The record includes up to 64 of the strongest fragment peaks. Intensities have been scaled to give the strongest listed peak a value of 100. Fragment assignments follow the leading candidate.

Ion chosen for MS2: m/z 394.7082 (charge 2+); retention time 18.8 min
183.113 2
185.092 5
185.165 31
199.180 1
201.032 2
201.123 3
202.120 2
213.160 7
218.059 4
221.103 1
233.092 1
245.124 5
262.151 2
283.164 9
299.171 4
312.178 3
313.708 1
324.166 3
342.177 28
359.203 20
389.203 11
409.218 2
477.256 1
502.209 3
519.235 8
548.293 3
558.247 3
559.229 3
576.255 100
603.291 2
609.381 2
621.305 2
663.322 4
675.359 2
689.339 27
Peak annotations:
  185.09 internal PS
  185.17 a2
  213.16 b2
  218.06 internal GC[Carbamidomethyl]
  245.12 y2-NH3
  262.15 y2
  342.18 y3-NH3
  359.20 y3
  502.21 y4-NH3
  519.24 y4
  558.25 y5-H2O
  559.23 y5-NH3
  576.26 y5
  689.34 y6
Call: VLGC[Carbamidomethyl]PSR (0.99)
Elemental formula: C32H57N11O10S; Theoretical neutral mass: 787.4011 Da; Precursor error: +1.0 ppm; Explained intensity: 80%; Species: Leishmania mexicana; Residues whose order the peaks leave open: S6-R7

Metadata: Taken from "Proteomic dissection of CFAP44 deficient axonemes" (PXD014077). organism=Leishmania mexicana MHOM/GT/2001/U1103. Experimental condition: strain: MHOM/GT/2001/U1103 Cas9 T7; material: flagellar skeletons (axonemes) of promastigotes; genotype: parental (Cas9 T7); extract: detergent- and salt-insoluble flagellar skeleton fraction. Enzyme: trypsin. Spectra were acquired by HCD fragmentation; the instrument was Q Exactive.